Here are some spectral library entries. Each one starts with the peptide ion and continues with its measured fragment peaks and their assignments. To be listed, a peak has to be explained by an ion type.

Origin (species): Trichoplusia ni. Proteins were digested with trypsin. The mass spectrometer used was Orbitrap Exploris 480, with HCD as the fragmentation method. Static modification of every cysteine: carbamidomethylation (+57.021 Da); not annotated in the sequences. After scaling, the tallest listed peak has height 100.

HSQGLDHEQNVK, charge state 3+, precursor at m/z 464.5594
129.102 | 100 "y1-H2O"; 130.086 | 56 "y1-NH3";
147.113 | 71 "y1"; 197.104 | 15 "a2";
216.098 | 15 "internal-SQ"; 225.098 | 47 "b2";
246.182 | 17 "y2"; 273.119 | 10 "internal-SQG";
360.225 | 10 "y3"; 377.696 | 22 "y6^2";
388.178 | 18 "b7^2"; 410.177 | 24 "b4";
435.211 | 11 "y7^2"; 443.693 | 10 "b8-H2O^2";
452.700 | 29 "b8^2"; 458.556 | 23 "parent-H2O^3";
471.259 | 12 "y4-NH3"; 488.283 | 12 "y4";
507.724 | 15 "b9-H2O^2"; 508.224 | 16 "b9-H2O^2 M+1";
516.729 | 49 "b9^2"; 523.262 | 12 "b5";
564.746 | 19 "b10-H2O^2"; 565.244 | 20 "b10-H2O^2 M+1";
573.749 | 65 "b10^2"; 575.779 | 15 "y10-NH3^2";
614.280 | 8 "b11-H2O^2"; 617.326 | 25 "y5";
618.802 | 10 "y11-H2O^2"; 620.281 | 13 "b6-H2O";
627.810 | 23 "y11^2"; 638.292 | 47 "b6";
754.385 | 15 "y6"; 775.346 | 8 "b7";
869.411 | 18 "y7"; 904.387 | 10 "b8";
1039.512 | 15 "y9"
P(correct): 99%

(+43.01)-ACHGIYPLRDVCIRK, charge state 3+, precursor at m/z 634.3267
129.102 | 3 "y1-H2O"; 133.043 | 16 "immonium C(cam)";
136.075 | 4 "immonium Y"; 195.087 | 4 "internal-HG";
270.102 | 4 "internal-CH-CO"; 275.080 | 6 "b2";
298.096 | 6 "internal-CH"; 384.144 | 4 "a3";
412.139 | 4 "b3"; 469.161 | 5 "b4";
542.967 | 45 "y13^3"; 570.320 | 4 "y9-NH3^2";
578.834 | 10 "y9^2"; 582.243 | 4 "b5";
596.312 | 23 "y14^3"; 628.650 | 18 "parent-NH3^3";
651.852 | 3 "y10-NH3^2"; 660.366 | 19 "y10^2";
675.396 | 4 "y5"; 716.907 | 14 "y11^2";
736.906 | 8 "y12-NH3^2"; 745.419 | 100 "y12^2";
790.423 | 4 "y6"; 805.435 | 5 "y13-NH3^2";
813.948 | 46 "y13^2"; 893.964 | 5 "y14^2";
1139.635 | 4 "y9-NH3"
P(correct): 85%